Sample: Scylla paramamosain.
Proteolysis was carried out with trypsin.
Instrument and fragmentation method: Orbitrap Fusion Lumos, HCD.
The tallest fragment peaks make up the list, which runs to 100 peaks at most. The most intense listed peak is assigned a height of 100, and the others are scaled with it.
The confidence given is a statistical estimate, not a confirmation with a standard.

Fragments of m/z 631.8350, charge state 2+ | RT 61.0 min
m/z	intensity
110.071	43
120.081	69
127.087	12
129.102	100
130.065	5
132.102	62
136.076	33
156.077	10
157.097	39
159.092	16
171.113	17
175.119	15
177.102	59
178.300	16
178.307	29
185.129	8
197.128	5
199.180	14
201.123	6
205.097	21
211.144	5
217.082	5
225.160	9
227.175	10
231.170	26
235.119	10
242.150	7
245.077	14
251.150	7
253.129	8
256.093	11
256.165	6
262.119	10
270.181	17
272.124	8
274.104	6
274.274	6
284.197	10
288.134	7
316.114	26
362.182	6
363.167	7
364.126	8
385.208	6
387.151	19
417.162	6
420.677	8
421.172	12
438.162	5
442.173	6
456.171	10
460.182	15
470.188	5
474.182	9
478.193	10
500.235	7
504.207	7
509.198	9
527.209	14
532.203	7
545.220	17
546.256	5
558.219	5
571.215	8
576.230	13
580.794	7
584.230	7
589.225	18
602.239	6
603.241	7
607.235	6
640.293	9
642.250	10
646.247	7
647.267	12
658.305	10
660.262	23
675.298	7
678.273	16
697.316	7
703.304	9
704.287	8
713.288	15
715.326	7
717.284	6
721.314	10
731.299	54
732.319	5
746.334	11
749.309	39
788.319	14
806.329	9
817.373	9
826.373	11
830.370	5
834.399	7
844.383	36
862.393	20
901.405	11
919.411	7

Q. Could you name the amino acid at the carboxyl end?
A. Residue: leucine or isoleucine (L/I).

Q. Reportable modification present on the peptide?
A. No, there is none to report.

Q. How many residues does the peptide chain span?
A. The peptide has 13 residues.

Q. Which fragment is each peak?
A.
- y1+ +L, 132.102
- y2+ +V, 231.170
- b2+ +GF, 205.097
- b3+ +G, 262.119
- b4+ +T, 363.167
- b5+ +D, 478.193
- b6+ +E, 607.235
- b7+ +A, 678.273
- b8+ +A, 749.309
- b9+ +I, 862.393
- y3-H2O+, 270.181
- b5-H2O+, 460.182
- b6-H2O+, 589.225
- b7-H2O+, 660.262
- b8-H2O+, 731.299
- b9-H2O+, 844.383
- a2+, 177.102
- a8+, 721.314
- a9+, 834.399
- internal GTD-H2O, 256.093
- internal AAI, 256.165
- internal EAA, 272.124
- internal GTD, 274.104
- internal IIG, 284.197
- internal DEA, 316.114
- internal EAAI, 385.208
- internal DEAA, 387.151
- internal TDEA, 417.162
- internal FGTD, 421.172
- imm F, 120.081

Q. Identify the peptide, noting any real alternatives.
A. GFGTDEAAIIGVL
ID confidence: 99%